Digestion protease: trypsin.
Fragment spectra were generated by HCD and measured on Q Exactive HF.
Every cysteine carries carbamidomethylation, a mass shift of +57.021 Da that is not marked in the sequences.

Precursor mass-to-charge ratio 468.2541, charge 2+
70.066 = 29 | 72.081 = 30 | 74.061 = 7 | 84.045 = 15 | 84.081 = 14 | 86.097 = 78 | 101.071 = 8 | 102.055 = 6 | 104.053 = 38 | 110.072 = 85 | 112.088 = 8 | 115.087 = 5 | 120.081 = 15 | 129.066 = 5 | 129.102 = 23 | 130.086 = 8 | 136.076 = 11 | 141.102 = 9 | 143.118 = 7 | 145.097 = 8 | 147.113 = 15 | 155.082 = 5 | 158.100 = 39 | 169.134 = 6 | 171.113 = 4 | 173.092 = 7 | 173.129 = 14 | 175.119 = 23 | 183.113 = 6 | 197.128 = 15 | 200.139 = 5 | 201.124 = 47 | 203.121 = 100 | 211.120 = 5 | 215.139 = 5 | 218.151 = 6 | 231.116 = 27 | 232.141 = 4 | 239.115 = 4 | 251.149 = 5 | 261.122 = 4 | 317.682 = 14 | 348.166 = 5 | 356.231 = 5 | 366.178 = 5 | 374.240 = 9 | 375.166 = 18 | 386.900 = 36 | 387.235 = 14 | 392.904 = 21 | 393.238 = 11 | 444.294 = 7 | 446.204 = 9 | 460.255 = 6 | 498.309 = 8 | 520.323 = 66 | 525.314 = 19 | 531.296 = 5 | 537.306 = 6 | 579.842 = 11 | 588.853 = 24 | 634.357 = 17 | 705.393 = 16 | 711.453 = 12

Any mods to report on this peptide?
No reportable modification.

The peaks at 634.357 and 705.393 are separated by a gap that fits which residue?
Taking the difference yields 71.036, in agreement with alanine (A), residue mass 71.037.

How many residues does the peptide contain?
8 residues long.

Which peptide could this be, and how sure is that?
#1 MVAPYNIK [near certain]

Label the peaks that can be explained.
ion	m/z
a2	203.121
imm L/I	86.097
imm M	104.053
imm V	72.081
imm P	70.066
b2	231.116
y1-H2O	129.102
int PYN	375.166
y5	634.357
y6	705.393
y1	147.113
y5(2+)	317.682
imm K-NH3	84.081
imm Y	136.076
y3	374.240
int APYN	446.204
y1-NH3	130.086
y4	537.306
y3-H2O	356.231

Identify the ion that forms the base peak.
Peak at m/z 203.121, assigned a2: the first 2 residues (MV), charge 1+, minus CO.

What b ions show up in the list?
b2.